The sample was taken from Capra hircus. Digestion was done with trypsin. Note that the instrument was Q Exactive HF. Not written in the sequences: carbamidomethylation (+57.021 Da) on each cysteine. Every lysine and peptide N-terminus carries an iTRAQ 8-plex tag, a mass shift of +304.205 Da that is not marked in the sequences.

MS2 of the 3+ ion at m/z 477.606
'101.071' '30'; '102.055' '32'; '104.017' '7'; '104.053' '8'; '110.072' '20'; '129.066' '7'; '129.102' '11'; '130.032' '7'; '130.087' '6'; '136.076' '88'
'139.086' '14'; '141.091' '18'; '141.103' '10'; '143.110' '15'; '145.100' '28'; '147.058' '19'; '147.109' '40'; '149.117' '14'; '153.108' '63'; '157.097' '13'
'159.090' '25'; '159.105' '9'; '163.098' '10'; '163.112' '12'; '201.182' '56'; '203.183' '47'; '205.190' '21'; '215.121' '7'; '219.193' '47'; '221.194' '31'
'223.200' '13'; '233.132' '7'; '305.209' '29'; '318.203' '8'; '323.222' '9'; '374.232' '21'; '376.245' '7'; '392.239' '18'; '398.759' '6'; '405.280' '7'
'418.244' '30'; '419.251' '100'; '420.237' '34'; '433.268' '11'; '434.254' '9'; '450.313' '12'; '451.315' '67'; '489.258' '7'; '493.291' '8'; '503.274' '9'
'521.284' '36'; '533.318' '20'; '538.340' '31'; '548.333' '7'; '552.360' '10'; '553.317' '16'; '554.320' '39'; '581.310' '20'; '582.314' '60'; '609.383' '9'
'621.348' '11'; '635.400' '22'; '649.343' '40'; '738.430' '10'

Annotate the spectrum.
y1 +K at 451.315, y2 +S at 538.340, y3 +P at 635.400, y3 2+ at 318.203, b1 +S at 392.239, b2 +E at 521.284, b3 +Q at 649.343, b2-H2O at 503.274, a2 at 493.291, a3 at 621.348, imm Q at 101.071, imm E at 102.055, cleaved tag at 305.209

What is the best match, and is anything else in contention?
SEQFPSK
Match probability: 0.95

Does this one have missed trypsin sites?
No missed sites.

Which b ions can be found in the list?
b1, b2 and b3.

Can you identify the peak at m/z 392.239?
m/z 392.239: b1, the first residue (S), charge 1+.

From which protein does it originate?
Programmed cell death protein 2 (PDCD2, A0A8C2QTN9), residues 70 to 76.